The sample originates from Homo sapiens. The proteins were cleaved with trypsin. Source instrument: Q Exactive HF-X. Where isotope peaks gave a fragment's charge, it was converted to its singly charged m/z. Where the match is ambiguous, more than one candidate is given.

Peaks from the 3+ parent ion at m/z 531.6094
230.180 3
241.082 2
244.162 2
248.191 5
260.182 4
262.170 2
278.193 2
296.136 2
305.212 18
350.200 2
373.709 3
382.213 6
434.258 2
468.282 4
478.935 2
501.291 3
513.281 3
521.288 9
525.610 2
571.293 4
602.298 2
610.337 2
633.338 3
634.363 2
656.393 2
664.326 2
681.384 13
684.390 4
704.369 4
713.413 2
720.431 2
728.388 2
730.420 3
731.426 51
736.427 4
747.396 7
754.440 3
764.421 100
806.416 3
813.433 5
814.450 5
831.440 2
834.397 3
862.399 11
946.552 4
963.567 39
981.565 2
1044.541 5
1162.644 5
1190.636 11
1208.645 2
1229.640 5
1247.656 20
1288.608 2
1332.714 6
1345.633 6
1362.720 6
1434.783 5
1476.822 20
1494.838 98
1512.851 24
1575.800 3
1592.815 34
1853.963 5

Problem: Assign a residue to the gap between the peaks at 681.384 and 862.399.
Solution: The peaks are 181.015 apart, matching threonine (T) with phosphorylation with residue mass 181.014.

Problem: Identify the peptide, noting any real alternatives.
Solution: R[Label:13C(6)]PSGR[Label:13C(6)]DT[Phospho]PISEGPK[Label:2H(4)] (0.98)

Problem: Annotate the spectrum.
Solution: 248.191 [y2], 305.212 [y3], 434.258 [y4], 521.288 [y5], 731.426 [y7], 260.182 [b2], 681.384 [b6], 862.399 [b7], 1288.608 [b11], 1345.633 [b12], 230.180 [y2-H2O], 713.413 [y7-H2O], 1332.714 [y13-H3PO4], 764.421 [b7-H3PO4], 1190.636 [b11-H3PO4], 1247.656 [b12-H3PO4], 525.610 [prec-H2O(3+)], 1592.815 [prec]

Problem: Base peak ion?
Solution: The signal at m/z 764.421 corresponds to b7-H3PO4, namely the first 7 residues (RPSGRDT), charge 1+ after loss of phosphoric acid.

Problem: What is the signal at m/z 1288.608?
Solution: At m/z 1288.608: b11, corresponding to the first 11 residues (RPSGRDTPISE), charge 1+.

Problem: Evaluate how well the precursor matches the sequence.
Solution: Computed m/z 531.6093, giving +0.2 ppm error.